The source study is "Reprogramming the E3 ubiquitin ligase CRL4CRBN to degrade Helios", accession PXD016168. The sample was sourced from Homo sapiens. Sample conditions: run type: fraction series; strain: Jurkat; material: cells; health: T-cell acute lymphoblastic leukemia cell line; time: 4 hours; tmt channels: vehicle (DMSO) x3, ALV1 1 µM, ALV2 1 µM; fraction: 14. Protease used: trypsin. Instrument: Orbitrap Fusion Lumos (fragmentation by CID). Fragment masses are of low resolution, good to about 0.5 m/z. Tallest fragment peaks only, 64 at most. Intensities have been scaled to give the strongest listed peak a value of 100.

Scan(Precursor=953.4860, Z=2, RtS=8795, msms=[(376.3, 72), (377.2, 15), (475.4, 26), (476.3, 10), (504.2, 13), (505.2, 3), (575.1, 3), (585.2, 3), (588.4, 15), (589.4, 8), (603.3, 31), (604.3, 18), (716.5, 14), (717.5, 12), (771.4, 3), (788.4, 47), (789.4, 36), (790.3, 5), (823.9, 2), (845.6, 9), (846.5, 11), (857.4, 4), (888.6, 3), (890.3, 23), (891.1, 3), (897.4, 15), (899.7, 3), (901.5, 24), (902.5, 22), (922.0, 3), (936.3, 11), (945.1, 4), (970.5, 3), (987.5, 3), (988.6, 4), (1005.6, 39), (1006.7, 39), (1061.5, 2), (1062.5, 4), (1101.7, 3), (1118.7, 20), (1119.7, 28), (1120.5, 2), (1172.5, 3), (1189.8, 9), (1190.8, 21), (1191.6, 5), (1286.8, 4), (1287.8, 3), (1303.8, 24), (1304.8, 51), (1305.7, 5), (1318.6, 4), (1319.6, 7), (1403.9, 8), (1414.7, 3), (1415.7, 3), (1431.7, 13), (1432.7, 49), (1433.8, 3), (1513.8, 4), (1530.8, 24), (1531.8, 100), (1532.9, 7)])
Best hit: [+42.0106]-AM[+15.9949]DQVNALC[+57.0215]EQLVK[+229.1629] 0.99
Mods: acetylation on the N-terminus, oxidation on M2, carbamidomethylation on C9 and a TMT 6/10/11-plex tag on K14 | Molecular formula: C77[13C]4H137N20[15N]O27S2 | Theoretical neutral mass: 1904.9539 Da | Error: +1.9 ppm | Bonds covered: 10 of 13 | Species: Homo sapiens
Matched peaks: 376.3 is y1 | 788.4 is b7 | 1005.6 is y6 | 603.3 is b5 | 475.4 is y2 | 1530.8 is b13 or y11 | 901.5 is b8 | 1303.8 is y9 | 1118.7 is y7 | 377.2 is y1 isotope | 588.4 is y3 | 716.5 is y4 | 1431.7 is b12 | 504.2 is b4 | 476.3 is y2 isotope | 1189.8 is y8 | 845.6 is y5 | 1286.8 is y9-NH3 | 1318.6 is b11 | 988.6 is y6-NH3 | 585.2 is b5-H2O | 1287.8 is y9-NH3 isotope | 771.4 is b7-NH3 | 1101.7 is y7-NH3 | 505.2 is b4 isotope | 1415.7 is b12-NH3 isotope | 987.5 is y6-H2O | 1414.7 is b12-NH3 | 1172.5 is b10-H2O | 1061.5 is b9